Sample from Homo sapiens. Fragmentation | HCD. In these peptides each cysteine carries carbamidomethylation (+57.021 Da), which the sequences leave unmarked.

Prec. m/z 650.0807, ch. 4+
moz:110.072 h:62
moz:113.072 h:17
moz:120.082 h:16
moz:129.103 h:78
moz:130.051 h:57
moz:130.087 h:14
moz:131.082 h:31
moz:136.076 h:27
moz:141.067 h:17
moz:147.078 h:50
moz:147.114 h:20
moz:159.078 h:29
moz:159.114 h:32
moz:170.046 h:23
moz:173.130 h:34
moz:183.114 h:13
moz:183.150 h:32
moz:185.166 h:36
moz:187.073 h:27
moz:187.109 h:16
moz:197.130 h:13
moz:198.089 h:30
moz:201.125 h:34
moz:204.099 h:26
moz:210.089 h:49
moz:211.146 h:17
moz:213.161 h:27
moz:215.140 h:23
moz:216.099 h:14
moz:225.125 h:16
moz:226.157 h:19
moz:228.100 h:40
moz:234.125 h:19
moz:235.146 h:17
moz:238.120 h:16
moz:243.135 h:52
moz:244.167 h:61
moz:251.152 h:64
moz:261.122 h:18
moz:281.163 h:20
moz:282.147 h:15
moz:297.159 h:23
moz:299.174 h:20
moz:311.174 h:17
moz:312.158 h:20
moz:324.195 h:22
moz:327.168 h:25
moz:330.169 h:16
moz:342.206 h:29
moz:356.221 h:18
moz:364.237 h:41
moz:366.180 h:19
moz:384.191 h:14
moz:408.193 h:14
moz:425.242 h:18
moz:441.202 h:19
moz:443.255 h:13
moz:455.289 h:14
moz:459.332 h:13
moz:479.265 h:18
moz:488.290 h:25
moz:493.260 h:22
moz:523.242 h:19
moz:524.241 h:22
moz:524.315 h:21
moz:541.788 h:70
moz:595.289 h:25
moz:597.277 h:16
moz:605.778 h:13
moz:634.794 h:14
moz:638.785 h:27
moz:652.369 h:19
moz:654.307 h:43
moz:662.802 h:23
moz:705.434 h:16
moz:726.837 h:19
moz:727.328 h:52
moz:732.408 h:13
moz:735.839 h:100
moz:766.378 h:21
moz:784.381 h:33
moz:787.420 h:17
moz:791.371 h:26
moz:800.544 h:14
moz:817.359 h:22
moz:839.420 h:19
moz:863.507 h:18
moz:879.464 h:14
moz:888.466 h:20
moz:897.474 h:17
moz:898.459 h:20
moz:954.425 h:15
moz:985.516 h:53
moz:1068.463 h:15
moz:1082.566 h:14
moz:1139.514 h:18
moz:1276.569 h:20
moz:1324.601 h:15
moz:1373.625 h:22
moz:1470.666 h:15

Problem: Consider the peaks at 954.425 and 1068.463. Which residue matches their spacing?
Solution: The gap amounts to 114.038; the matching residue is asparagine (N) at residue mass 114.043.

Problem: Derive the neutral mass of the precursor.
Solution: The m/z less the proton mass (1.00728), all multiplied by 4, is 2596.294 Da.

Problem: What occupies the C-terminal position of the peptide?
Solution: Glutamine, written Q.

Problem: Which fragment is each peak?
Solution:
- y1 +Q, 147.078
- y2 +G, 204.099
- y3 +G, 261.122
- y4 +F, 408.193
- y8, 817.359
- y9 +H, 954.425
- y10 +N, 1068.463
- y11 +A, 1139.514
- y12 +H, 1276.569
- y12^2, 638.785
- y13 +P, 1373.625
- y14 +P, 1470.666
- y14^2, 735.839
- y17^2 +LVL, 898.459
- b2 +GT, 159.078
- y1-NH3, 130.051
- y2-NH3, 187.073
- y14-H2O^2, 726.837
- y14-NH3^2, 727.328
- b2-H2O, 141.067
- b3-H2O, 228.100
- b4-H2O, 327.168
- b8-H2O, 784.381
- b9-H2O, 897.474
- a2, 131.082
- internal-SIE-H2O, 312.158
- internal-ELV-H2O, 324.195
- internal-SIE, 330.169
- internal-ELV, 342.206
- internal-IEL, 356.221
- internal-SIEL, 443.255
- internal-IELV, 455.289
- immonium H, 110.072
- immonium F, 120.082

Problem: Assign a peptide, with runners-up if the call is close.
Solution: {"GTSVQSIELVLPPHANHHGNTFGGQ": "high"}

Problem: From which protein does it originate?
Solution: Acetyl-coenzyme A thioesterase (ACOT12, Q8WYK0), residues 180 to 204.

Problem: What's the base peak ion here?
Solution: For m/z 735.839, the assignment is y14^2: the last 14 residues (PPHANHHGNTFGGQ), charge 2+.